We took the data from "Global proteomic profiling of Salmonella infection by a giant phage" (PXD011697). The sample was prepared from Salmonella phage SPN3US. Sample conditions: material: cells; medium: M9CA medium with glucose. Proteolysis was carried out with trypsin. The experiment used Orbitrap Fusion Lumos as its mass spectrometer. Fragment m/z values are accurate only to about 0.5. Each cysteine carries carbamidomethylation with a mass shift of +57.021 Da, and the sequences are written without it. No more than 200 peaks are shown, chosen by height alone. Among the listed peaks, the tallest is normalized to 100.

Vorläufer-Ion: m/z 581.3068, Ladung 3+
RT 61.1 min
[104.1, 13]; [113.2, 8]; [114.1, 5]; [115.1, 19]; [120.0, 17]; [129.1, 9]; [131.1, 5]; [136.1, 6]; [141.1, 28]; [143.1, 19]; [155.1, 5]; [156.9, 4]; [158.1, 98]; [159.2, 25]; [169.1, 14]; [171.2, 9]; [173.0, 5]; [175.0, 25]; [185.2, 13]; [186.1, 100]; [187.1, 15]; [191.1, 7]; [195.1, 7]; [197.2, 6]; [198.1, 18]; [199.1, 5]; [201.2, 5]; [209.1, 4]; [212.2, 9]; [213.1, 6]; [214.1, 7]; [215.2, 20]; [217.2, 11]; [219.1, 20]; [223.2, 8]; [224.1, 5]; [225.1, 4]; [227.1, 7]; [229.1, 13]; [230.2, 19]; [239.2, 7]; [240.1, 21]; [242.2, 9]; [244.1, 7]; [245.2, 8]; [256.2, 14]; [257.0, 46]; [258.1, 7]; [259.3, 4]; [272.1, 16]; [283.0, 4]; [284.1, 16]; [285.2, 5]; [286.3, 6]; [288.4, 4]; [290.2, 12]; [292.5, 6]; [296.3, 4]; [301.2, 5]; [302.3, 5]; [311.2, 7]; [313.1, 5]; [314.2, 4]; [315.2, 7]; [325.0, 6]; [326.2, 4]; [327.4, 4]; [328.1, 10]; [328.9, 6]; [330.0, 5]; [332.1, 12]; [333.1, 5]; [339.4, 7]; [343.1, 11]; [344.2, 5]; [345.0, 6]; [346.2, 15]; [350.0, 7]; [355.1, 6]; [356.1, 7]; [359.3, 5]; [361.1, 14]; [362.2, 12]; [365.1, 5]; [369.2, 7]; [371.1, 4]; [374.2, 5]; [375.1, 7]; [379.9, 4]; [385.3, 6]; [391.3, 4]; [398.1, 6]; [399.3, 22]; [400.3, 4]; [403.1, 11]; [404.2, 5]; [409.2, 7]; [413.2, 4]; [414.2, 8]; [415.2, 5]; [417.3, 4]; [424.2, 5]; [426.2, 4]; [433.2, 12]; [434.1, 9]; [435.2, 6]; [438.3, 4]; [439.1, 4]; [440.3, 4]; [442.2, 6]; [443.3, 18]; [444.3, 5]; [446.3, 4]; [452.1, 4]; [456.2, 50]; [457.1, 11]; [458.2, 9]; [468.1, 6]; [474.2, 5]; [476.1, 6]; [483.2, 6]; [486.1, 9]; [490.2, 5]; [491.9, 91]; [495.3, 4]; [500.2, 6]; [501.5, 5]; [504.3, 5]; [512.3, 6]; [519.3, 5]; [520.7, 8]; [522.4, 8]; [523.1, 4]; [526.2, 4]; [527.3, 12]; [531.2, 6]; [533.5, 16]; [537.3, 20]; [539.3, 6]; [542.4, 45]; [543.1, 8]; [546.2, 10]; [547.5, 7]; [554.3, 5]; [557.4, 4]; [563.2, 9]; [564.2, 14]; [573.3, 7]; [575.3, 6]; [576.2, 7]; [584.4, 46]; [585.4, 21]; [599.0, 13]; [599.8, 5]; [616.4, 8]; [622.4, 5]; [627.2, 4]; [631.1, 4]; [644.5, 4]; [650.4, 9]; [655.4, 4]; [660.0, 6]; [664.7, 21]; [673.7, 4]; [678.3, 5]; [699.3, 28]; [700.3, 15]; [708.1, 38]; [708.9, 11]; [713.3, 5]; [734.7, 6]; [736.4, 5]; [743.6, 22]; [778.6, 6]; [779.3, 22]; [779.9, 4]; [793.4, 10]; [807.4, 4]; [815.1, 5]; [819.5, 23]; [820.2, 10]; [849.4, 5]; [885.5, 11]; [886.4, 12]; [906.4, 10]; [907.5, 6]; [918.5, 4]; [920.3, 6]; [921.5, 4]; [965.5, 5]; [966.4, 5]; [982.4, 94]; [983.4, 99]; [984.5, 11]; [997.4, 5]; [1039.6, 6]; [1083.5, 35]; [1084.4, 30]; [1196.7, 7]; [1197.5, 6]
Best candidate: NAAASMITPWDKPAIR (prob. 99%)
Modified residues: none; Calculated mass: 1740.8981 Da; Precursor error: +0.3 ppm; Share of listed intensity explained: 37%; Backbone bonds with an ion: 11 of 15; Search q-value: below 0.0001; Protein: Putative major capsid protein (SPN3US_0075, G5DEG8); Precursor neutral mass: 1740.899 Da; Order taken from the database: N1-A2, S5-M6, P13-I15
Explained peaks: 104.1 imm(M), 158.1 a2, 175.0 y1, 186.1 b2, 257.0 b3, 328.1 b4, 443.3 y7^2 or y11^3, 456.2 y4, 457.1 y4 isotope, 491.9 y8^2, 522.4 b10^2, 542.4 y9^2, 546.2 b6, 584.4 y5, 585.4 y5 isotope, 599.0 y10^2, 699.3 y6, 700.3 y6 isotope, 708.1 y12^2, 743.6 y13^2, 885.5 y7, 982.4 y8, 1083.5 y9, 1084.4 y9 isotope